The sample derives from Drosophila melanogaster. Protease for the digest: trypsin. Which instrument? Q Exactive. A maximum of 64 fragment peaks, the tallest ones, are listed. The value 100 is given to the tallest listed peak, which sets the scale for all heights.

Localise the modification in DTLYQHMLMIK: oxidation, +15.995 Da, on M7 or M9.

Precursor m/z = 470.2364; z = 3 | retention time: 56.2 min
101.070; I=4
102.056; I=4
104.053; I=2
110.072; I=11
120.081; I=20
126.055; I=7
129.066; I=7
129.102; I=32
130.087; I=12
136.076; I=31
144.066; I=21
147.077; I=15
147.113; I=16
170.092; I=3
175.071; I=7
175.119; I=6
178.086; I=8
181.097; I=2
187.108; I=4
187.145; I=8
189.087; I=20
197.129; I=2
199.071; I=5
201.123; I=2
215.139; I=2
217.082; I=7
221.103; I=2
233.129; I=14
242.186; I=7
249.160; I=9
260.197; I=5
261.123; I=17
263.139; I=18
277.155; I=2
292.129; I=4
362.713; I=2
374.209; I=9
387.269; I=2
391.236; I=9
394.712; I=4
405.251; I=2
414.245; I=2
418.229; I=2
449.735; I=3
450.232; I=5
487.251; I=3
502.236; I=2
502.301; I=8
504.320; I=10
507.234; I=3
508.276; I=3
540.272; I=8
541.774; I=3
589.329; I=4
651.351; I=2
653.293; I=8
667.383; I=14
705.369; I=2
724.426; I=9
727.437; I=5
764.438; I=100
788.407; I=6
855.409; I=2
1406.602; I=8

The ions y3 at 391.236 and y4 at 504.320 fit M7 and not M9. It sits on M7: DTLYQHM[Oxidation]LMIK.

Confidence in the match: 99%
Peaks accounted for:
101.07,imm. Q
104.05,imm. M
110.07,imm. H
129.10,y1-H2O
130.09,y1-NH3
136.08,imm. Y
147.11,y1
189.09,a2
199.07,b2-H2O
217.08,b2
242.19,y2-H2O
260.20,y2
362.71,y6-CH4SO(2+)
374.21,y3-NH3
391.24,y3
394.71,y6(2+)
450.23,y7-NH3(2+)
504.32,y4
508.28,y8-CH4SO(2+)
540.27,y8(2+)
651.35,y5
788.41,y6